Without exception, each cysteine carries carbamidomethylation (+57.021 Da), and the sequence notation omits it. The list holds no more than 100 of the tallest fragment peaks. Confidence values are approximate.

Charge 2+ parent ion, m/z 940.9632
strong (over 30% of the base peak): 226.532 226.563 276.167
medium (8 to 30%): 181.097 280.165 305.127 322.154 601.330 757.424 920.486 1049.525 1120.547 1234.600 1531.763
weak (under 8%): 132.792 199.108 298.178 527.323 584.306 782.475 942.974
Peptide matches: {"WYPTVNAEYGVPLDTR": "99%"}
Mods: none
Molecular formula: C87H125N21O26
Mass error: +0.7 ppm
Share of listed intensity explained: 57%
Bonds covered: 8 of 15
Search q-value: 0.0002
From protein: DUF1793-domain-containing protein (FOMPIDRAFT_1054860, S8EYX6)
Stretches of unproven order: W1-Y2, P3-V5, G10-V11, P12-D14, T15-R16
Fragment annotation: 181.097 -> PT-18 internal; 199.108 -> PT internal; 276.167 -> y2; 280.165 -> PTV-18 internal; 298.178 -> PTV internal; 322.154 -> a2; 584.306 -> y5-17; 601.330 -> y5; 757.424 -> y7; 920.486 -> y8; 1049.525 -> y9; 1120.547 -> y10; 1234.600 -> y11; 1531.763 -> y14

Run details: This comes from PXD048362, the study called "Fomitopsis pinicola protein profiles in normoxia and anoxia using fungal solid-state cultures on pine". Biological source: Fomitopsis pinicola. Enzyme used for proteolysis: trypsin. Instrument | Orbitrap Exploris 480.